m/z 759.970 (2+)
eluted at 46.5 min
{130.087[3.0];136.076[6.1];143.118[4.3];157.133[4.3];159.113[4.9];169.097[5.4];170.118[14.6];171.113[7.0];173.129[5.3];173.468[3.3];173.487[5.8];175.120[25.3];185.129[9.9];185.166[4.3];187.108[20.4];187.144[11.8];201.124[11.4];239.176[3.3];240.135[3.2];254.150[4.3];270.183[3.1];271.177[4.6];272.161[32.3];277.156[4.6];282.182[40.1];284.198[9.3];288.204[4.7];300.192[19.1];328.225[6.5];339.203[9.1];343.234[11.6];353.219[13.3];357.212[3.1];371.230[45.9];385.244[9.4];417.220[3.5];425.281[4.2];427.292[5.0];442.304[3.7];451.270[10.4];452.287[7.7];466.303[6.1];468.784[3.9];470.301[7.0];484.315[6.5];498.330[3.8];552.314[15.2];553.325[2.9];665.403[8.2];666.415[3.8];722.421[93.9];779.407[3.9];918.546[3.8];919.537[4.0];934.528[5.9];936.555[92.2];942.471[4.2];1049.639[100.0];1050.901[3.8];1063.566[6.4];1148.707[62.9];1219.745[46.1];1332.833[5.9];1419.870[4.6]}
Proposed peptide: VSIAVIK[hydroxyisobutyryl]GLTYLR - 0.90
Modified residues: hydroxyisobutyrylation on K7 | Theoretical neutral mass: 1517.9181 Da | Matched intensity: 87% | Bond coverage: 12 of 12 | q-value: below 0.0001 | From protein: Dual specificity mitogen-activated protein kinase kinase 1 (Map2k1, P31938) | Location: 169-181 | Residues the ladder does not order: none
Explained peaks: 136.08 (immonium Y) | 143.12 (int AV-CO) | 157.13 (int IA-CO) | 159.11 (a_2) | 169.10 (b_2-H2O) | 171.11 (int AV) | 173.13 (int SI-CO) | 175.12 (y_1) | 185.13 (int IA) | 187.11 (b_2) | 201.12 (int SI) | 271.18 (y_2-NH3) | 272.16 (int K[hydroxyisobutyryl]G) | 277.16 (int YL) | 282.18 (b_3-H2O) | 284.20 (int IAV) | 288.20 (y_2) | 300.19 (b_3) | 328.23 (int IK[hydroxyisobutyryl]) | 343.23 (a_4) | 353.22 (b_4-H2O) | 371.23 (b_4) | 385.24 (int IK[hydroxyisobutyryl]G) | 427.29 (int VIK[hydroxyisobutyryl]) | 442.30 (a_5) | 451.27 (y_3) | 452.29 (b_5-H2O) | 468.78 (y_7(2+)) | 470.30 (b_5) | 484.32 (b_9(2+)) | 498.33 (int AVIK[hydroxyisobutyryl]) | 552.31 (y_4) | 665.40 (y_5) | 722.42 (y_6) | 918.55 (y_7-H2O) | 919.54 (y_7-NH3) | 936.56 (y_7) | 1049.64 (y_8) | 1148.71 (y_9) | 1219.75 (y_10) | 1332.83 (y_11) | 1419.87 (y_12)

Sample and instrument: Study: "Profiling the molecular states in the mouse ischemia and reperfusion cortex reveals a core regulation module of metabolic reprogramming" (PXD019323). Sample organism: Mus musculus. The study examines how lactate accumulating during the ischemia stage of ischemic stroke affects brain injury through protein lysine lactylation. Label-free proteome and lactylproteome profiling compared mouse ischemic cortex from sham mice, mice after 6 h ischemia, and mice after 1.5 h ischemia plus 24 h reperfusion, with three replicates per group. Digestion protease: trypsin. Recorded with HCD fragmentation (instrument: Q Exactive Plus).